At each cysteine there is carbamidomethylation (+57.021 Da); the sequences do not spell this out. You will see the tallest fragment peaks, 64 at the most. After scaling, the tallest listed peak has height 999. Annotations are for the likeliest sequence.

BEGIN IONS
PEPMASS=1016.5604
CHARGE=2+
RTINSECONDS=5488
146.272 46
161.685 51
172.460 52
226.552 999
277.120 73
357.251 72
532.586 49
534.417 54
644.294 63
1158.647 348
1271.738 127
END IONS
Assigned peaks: 357.251 [y3+ +PIK]; 1158.647 [y11+]; 1271.738 [y12+ +L]; 644.294 [b6-H2O+]
Peptide: TVFEGQVLPSNSVGFLPIK
Match probability: 60%
Close rivals: another sequence or form, probability 40%
Measured neutral mass: 2031.106 Da

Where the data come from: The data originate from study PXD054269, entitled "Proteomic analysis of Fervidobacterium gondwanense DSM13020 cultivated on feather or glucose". The specimen is from Fervidobacterium gondwanense DSM 13020. The study asks which enzymes thermophilic Fervidobacterium strains use to degrade feather keratin, comparing cells grown on chicken feather or glucose as sole carbon source. This dataset covers the non-keratinolytic strain F. gondwanense DSM 13020, used as a negative control, with both cellular proteome and exoproteome analysed by label-free shotgun proteomics. Sample details: strain: DSM 13020; genome: CP126501. Protease: trypsin. The instrument in this experiment was Orbitrap Exploris 480.